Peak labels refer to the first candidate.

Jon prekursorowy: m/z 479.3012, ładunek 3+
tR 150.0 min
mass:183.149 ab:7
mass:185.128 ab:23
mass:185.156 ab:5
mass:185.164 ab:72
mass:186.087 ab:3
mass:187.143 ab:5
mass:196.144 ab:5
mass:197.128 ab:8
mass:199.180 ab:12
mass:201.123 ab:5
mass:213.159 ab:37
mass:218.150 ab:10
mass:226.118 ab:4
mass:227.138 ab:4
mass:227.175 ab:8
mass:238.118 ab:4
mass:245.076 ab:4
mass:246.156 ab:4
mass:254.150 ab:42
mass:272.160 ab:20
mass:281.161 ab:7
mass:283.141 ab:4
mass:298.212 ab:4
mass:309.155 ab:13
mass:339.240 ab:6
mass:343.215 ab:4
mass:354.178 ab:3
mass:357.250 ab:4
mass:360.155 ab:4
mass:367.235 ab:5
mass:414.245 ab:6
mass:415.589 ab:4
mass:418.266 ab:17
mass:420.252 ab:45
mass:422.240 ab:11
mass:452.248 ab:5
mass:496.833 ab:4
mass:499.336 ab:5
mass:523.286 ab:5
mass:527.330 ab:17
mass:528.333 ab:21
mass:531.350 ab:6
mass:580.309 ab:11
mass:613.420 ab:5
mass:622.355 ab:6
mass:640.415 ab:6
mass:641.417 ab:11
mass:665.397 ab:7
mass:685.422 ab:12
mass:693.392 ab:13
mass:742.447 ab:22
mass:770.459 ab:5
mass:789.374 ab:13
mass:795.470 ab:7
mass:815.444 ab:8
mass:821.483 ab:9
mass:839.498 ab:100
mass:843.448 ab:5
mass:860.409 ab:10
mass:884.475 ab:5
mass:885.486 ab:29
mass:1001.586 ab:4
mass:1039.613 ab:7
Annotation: [(418.266, "y4+"), (531.350, "y5+ +I"), (685.422, "y7+ +T(-18.01)A"), (343.215, "y7++"), (742.447, "y8+ +G"), (839.498, "y9+ +P"), (420.252, "y9++"), (1039.613, "y11+ +SL"), (213.159, "b2+ +VL"), (201.123, "y4-NH3++"), (821.483, "y9-H2O+"), (185.164, "a2+"), (185.128, "LA internal"), (199.180, "LL-CO internal"), (227.175, "LL internal"), (238.118, "PGT(-18.01) internal"), (254.150, "LAS-H2O internal"), (272.160, "LAS internal"), (298.212, "LLA internal"), (309.155, "PGT(-18.01)A internal"), (422.240, "PGT(-18.01)AI internal"), (523.286, "PGT(-18.01)AIT internal")]
Best hit: VLLASLPGT(-18.01)AITGIK
Certainty: good
Molecular formula: C67H118N16O18 | Precursor mass error: +0.5 ppm | Matched intensity: 61% | Bond coverage: 7 of 14 | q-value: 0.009 | Protein match: DNA-directed RNA polymerase subunit alpha (rpoA, Q8KAJ8) | Residues: 45-59 | Taxon: Chlorobaculum tepidum | Order not shown by the fragments: V1-L2, L3-A4, S5-L6, T9-A10, T12-K15

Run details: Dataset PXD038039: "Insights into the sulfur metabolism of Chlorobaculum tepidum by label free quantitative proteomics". The sample under study is from Chlorobaculum tepidum TLS. Sample conditions: material: whole cell lysate; time: 40 hours post incubation. For digestion, trypsin was used. For these spectra the fragmentation method was HCD.